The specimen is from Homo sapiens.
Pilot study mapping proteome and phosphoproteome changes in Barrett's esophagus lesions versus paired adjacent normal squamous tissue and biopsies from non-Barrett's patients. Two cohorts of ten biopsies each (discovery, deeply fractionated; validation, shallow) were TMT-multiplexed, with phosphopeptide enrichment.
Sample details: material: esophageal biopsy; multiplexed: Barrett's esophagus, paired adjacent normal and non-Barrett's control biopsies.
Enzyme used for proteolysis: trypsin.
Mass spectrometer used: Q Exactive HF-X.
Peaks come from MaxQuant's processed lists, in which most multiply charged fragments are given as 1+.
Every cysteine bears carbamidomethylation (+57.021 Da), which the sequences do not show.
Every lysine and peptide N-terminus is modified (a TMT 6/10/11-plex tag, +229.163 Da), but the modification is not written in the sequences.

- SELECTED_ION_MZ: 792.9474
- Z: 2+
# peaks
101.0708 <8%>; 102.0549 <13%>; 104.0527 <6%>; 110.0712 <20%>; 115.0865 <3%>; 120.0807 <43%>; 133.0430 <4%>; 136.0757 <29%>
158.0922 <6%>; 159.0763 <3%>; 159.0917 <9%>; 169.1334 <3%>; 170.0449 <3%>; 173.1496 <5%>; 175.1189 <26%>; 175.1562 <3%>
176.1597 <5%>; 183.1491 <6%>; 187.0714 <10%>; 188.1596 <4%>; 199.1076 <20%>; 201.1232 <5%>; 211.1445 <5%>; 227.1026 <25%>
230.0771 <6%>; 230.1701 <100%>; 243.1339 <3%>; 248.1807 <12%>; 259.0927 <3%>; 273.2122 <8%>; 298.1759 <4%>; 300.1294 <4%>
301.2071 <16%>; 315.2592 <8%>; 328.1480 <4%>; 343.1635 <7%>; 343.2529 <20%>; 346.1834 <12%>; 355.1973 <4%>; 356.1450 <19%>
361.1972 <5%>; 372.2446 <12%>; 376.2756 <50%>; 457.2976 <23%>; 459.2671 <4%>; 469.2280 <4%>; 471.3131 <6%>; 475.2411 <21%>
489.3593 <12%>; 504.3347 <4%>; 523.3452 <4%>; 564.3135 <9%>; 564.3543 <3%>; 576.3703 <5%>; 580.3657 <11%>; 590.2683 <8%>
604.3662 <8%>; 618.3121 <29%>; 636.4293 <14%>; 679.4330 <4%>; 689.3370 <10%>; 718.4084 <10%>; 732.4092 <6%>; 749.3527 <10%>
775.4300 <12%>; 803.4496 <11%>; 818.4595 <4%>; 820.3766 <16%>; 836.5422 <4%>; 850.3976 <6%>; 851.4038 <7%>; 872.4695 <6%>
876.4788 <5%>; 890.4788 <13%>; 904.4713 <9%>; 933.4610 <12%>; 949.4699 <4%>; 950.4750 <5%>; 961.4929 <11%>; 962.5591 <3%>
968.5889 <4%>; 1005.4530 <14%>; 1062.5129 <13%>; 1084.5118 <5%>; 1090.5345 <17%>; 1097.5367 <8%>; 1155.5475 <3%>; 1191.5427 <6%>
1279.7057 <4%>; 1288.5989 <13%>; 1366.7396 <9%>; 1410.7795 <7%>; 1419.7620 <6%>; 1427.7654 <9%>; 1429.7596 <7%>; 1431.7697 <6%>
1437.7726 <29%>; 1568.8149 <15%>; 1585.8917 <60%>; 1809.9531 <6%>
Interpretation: AAMDMTVFLK
Est. probability: 0.99
Modifications: only the fixed ones; Theoretical neutral mass: 1583.8821 Da; Intensity explained: 28%; Bond coverage: 8 of 9; Protein: Unconventional myosin-Vb (MYO5B, Q9ULV0); Neutral mass: 1583.880 Da
Peak annotations:
- 376.2756: y1
- 489.3593: y2
- 636.4293: y3
- 836.5422: y5
- 301.2071: b1
- 372.2446: b2
- 618.3121: b4
- 749.3527: b5
- 850.3976: b6
- 949.4699: b7
- 273.2122: a1
- 104.0527: Imm-M
- 120.0807: Imm-F
- 230.1701: cleaved tag